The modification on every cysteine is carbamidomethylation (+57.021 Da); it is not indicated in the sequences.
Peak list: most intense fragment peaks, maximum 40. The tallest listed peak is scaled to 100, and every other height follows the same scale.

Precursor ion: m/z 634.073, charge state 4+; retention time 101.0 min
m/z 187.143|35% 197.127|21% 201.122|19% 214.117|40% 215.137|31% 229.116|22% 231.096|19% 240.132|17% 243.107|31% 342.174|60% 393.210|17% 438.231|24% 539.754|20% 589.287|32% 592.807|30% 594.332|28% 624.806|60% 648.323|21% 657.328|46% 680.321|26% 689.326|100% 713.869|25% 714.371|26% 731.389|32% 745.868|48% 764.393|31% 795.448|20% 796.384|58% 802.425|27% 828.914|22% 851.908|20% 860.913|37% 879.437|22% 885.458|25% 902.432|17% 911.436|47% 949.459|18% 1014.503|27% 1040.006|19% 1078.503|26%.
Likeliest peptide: VNQIGSLTETLEAVEM[Oxidation]AHRAGYK
Reliability: 0.99
Elemental formula: C108H177N31O37S
Theoretical neutral mass: 2532.2642 Da
Backbone bonds with an ion: 16 of 22
Neutral mass: 2532.263 Da
Order not shown by the fragments: V1-N2, G5-L7, A20-K23
Annotation:
187.14,int. LT-CO
197.13,int. LT-H2O
201.12,int. SL
214.12,b2
215.14,int. LT
229.12,int. VE
231.10,int. TE
243.11,int. NQ
342.17,b3
438.23,y4
539.75,y9 2+
589.29,y10 2+
592.81,y11-CH4SO 2+
594.33,y5
624.81,y11 2+
657.33,y12-CH4SO 2+
680.32,y12-H2O 2+
689.33,y12 2+
713.87,y13-CH4SO 2+
714.37,y13-CH4SO 2+ isotope
731.39,y6
745.87,y13 2+
764.39,y14-CH4SO 2+
796.38,y14 2+
802.43,y7
828.91,y15-CH4SO 2+
851.91,y15-H2O 2+
860.91,y15 2+
879.44,y16-CH4SO 2+
885.46,y8-CH4SO
902.43,y16-H2O 2+
911.44,y16 2+
949.46,y8
1014.50,y9-CH4SO
1040.01,y19 2+
1078.50,y9

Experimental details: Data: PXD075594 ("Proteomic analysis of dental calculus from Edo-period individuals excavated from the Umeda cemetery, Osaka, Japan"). Calculus (<10 mg) decalcified with EDTA (Tryps-IN protocol); EDTA supernatant and washed pellet fractions digested with trypsin and Lys-C, C18 StageTip cleanup; LC-MS/MS on Orbitrap Q Exactive Plus. Recorded for this sample: organism: Homo sapiens; material: dental calculus (archaeological). The proteins were cleaved with trypsin. Tandem mass spectra were obtained on Q Exactive Plus by means of HCD fragmentation.